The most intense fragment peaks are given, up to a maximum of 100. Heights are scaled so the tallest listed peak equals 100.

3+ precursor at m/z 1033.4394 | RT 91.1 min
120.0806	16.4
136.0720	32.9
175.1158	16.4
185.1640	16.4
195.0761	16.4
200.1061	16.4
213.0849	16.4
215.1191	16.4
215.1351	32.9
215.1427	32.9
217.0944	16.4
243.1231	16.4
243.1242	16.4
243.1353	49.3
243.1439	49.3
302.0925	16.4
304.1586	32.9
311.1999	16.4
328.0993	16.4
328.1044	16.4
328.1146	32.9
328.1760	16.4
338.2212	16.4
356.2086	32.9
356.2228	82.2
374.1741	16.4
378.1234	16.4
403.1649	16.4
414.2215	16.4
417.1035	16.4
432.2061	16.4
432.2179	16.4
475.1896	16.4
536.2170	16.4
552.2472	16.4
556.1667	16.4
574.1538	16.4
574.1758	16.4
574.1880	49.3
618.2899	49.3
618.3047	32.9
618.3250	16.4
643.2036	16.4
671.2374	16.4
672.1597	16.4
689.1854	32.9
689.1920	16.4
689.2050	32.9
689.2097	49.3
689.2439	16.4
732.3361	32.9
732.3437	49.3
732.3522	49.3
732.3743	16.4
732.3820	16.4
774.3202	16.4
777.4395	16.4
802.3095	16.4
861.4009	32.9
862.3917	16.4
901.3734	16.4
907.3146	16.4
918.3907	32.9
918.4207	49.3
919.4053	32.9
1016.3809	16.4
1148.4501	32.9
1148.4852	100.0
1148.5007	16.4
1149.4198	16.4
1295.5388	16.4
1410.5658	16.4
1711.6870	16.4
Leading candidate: ELLMPDDMDDLVDADDFDDGENWQER
Confidence in the match: strong
Modifications: none; Elemental formula: C129H188N32O53S2; Calculated monoisotopic mass: 3097.2441 Da; Error: +16.9 ppm; Bond coverage: 13 of 25; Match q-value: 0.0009
Peak identities: 175.12 -> y1, 304.16 -> y2, 432.22 -> y3, 618.30 -> y4, 732.34 -> y5, 861.40 -> y6, 918.42 -> y7, 1148.45 -> y9, 1295.54 -> y10, 1410.57 -> y11, 1711.69 -> y14, 243.14 -> b2, 356.22 -> b3, 901.37 -> y7-NH3, 215.14 -> a2, 328.11 -> int(PDD), 475.19 -> int(MDDL), 574.19 -> int(PDDMD), 689.21 -> int(PDDMDD), 120.08 -> imm F

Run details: The biological source of the sample is Chlamydomonas reinhardtii. Phosphoproteomics of Chlamydomonas reinhardtii wild type and phototropin mutant cells to find kinases in the phototropin signaling pathway. Cells were dark acclimated and then exposed to blue light. Digestion was done with trypsin. Instrument: TripleTOF 5600.